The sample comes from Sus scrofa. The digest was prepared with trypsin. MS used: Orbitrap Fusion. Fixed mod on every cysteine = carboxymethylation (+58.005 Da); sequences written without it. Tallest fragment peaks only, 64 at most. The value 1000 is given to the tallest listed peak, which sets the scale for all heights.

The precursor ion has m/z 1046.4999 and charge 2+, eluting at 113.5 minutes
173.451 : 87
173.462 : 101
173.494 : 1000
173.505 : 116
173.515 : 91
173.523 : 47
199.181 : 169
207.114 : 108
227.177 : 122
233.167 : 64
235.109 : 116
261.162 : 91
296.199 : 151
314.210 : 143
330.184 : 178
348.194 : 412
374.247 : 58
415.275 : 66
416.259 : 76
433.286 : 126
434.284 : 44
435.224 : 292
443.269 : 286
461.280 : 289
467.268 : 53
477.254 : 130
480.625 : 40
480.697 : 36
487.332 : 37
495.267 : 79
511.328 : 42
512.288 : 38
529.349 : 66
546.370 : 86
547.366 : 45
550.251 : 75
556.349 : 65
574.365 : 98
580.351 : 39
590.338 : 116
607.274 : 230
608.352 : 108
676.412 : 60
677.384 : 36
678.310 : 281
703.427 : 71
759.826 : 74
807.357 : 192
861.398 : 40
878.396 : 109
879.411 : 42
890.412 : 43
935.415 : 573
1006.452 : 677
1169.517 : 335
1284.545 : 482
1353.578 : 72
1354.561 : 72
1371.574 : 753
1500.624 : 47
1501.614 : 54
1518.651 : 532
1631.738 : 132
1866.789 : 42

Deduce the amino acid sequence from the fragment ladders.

For precursor m/z 1046.4999 and charge 2+: neutral mass 2090.985 Da.

The y series goes from the C-terminus, and its starting value is water plus a proton (19.018):
y(n) 348.194: +329.176 = a gap, not read here
y(n) 435.224: +87.030 = S
y(n) 550.251: +115.027 = D
y(n) 607.274: +57.023 = G
y(n) 678.310: +71.036 = A
y(n) 807.357: +129.047 = E
y(n) 878.396: +71.039 = A
y(n) 935.415: +57.019 = G
y(n) 1006.452: +71.037 = A
y(n) 1169.517: +163.065 = Y
y(n) 1284.545: +115.028 = maybe D
y(n) 1371.574: +87.029 = S
y(n) 1518.651: +147.077 = F
y(n) 1631.738: +113.087 = L/I
Last y ion to MH+: 460.25 = a gap, not read here

b series, read from the N-terminus, beginning at a proton (1.007):
b2 227.177: +226.170 = maybe L/I + L/I
b3 314.210: +87.033 = S
b4 461.280: +147.070 = F
b5 574.365: +113.085 = L/I

Combined: <226.170>SFLFS<115.028>YAGAEAGDS<329.176>. These steps give only the mass of each gap. Any L could be I.

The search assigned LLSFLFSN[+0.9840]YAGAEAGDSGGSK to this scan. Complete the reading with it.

226.170 Da is LL, whose residues add up to 226.168.
115.028 Da is N[+0.9840], whose residues add up to 115.027.
329.176 Da is GGSK, whose residues add up to 329.170.
Peptide mass: 2090.980 Da (calculated).

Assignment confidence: very strong, 99%
Identified fragments: a2 = 199.18, internal SF-CO = 207.11, b2 = 227.18, internal FL-CO = 233.17, internal SF = 235.11, internal FL = 261.16, b3-H2O = 296.20, b3 = 314.21, y4-H2O = 330.18, y4 = 348.19, a4 = 433.29, y5 = 435.22, b4-H2O = 443.27, b4 = 461.28, internal SFLF = 495.27, a5 = 546.37, y6 = 550.25, b5-H2O = 556.35, b5 = 574.37, y7 = 607.27, y8 = 678.31, b6-H2O = 703.43, y16^2+ = 759.83, y9 = 807.36, y10 = 878.40, y11 = 935.42, y12 = 1006.45, y13 = 1169.52, y14 = 1284.55, y15-H2O = 1353.58, y15-NH3 = 1354.56, y15 = 1371.57, y16-H2O = 1500.62, y16-NH3 = 1501.61, y16 = 1518.65, y17 = 1631.74